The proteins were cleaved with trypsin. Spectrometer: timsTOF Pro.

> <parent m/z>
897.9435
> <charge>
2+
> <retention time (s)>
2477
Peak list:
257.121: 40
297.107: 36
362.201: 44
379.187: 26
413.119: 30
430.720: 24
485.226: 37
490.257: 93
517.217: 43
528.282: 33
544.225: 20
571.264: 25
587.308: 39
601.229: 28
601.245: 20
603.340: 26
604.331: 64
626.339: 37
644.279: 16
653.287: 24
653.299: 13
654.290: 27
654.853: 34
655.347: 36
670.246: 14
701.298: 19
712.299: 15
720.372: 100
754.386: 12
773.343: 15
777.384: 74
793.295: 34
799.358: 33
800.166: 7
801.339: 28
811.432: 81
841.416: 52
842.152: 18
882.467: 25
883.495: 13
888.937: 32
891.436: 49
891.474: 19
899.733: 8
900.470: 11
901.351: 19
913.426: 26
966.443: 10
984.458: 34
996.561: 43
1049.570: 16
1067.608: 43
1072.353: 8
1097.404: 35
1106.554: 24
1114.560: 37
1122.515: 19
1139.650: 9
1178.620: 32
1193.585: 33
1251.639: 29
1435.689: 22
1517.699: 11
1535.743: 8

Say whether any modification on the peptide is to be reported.
Nope.

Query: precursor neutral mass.
Take the m/z, subtract 1.00728, multiply what remains by 2, and you get 1793.872 Da.

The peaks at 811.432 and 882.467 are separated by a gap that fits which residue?
The gap equals 71.035 and corresponds to alanine (A), which has a residue mass of 71.037.

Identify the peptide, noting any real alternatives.
IEDEGGQALAHALQTNK
Certainty: confident, 99%

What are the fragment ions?
internal-GQA 257.121
y3 362.201
y4 490.257
b5 544.225
b6 601.245
y5 603.340
y12(2+) 626.339
y13(2+) 654.853
y7 811.432
y16(2+) 841.416
y8 882.467
precursor-H2O(2+) 888.937
b9 913.426
b10-H2O 966.443
b10 984.458
y10-NH3 1049.570
b15-NH3 1517.699
y15-NH3 1535.743

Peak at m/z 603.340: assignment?
m/z 603.340 = y5; the last 5 residues (LQTNK), charge 1+.